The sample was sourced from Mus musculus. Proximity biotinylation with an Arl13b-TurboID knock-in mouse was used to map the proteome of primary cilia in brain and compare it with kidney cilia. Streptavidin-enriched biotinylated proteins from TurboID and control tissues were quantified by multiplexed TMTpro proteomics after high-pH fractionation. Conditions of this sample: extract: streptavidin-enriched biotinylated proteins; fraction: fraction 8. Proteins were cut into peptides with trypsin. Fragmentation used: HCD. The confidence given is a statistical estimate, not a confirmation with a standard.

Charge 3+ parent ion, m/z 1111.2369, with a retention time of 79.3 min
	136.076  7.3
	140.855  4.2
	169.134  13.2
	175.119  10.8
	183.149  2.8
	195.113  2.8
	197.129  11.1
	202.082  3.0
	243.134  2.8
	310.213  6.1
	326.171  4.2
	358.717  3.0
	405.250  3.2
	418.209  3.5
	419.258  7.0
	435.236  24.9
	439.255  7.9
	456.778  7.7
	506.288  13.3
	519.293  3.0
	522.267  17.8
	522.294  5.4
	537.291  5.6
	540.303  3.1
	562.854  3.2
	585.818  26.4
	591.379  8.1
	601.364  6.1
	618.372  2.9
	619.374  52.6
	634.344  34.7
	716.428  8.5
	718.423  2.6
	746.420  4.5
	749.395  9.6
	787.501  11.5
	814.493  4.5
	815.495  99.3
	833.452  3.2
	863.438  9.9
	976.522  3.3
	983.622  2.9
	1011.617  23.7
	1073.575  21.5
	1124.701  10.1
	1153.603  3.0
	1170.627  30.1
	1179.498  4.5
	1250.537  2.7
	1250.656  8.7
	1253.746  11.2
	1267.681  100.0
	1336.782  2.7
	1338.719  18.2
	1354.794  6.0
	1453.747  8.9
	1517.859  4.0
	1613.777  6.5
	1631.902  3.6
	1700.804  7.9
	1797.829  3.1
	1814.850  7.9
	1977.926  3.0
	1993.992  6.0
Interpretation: (+304.21)-NSLPVPVLETYNSC(+57.02)DAPPPLNNLSPYR
Confidence: 0.99
Not ruled out: n/a
Molecular formula: C142[13C]7H232N36[15N]2O46S
Calculated monoisotopic mass: 3330.6879 Da
Precursor error: +0.3 ppm
Backbone bonds with an ion: 23 of 26
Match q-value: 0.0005
From protein: Actin-binding protein WASF2 (Wasf2, Q8BH43)
Position in protein: 114-140
Species: Mus musculus
Measured neutral mass: 3330.689 Da
Order not fixed by the main ion series: P6-V7, N22-L23, P25-Y26
Ion assignments:
m/z 136.076: immonium Y
m/z 169.134: internal-PV-CO
m/z 175.119: y1
m/z 195.113: internal-PP
m/z 197.129: internal-PV
m/z 202.082: internal-NS
m/z 243.134: internal-LE
m/z 310.213: internal-LPV
m/z 405.250: internal-PPPL
m/z 418.209: y3-NH3
m/z 419.258: b1
m/z 435.236: y3
m/z 439.255: internal-PVLE
m/z 506.288: b2
m/z 519.293: internal-PPPLN
m/z 522.267: y4
m/z 537.291: y9++
m/z 540.303: internal-PVLET
m/z 585.818: y10++
m/z 591.379: a3
m/z 601.364: b3-H2O
m/z 619.374: b3
m/z 634.344: y11++
m/z 716.428: b4
m/z 749.395: y6
m/z 787.501: a5
m/z 815.495: b5
m/z 863.438: y7
m/z 976.522: y8
m/z 983.622: a7
m/z 1011.617: b7
m/z 1073.575: y9
m/z 1124.701: b8
m/z 1153.603: y10-NH3
m/z 1170.627: y10
m/z 1250.656: y11-NH3
m/z 1253.746: b9
m/z 1267.681: y11
m/z 1336.782: b10-H2O
m/z 1338.719: y12
m/z 1354.794: b10
m/z 1453.747: y13
m/z 1517.859: b11
m/z 1613.777: y14
m/z 1631.902: b12
m/z 1700.804: y15
m/z 1797.829: y16-NH3
m/z 1814.850: y16
m/z 1977.926: y17
m/z 1993.992: b15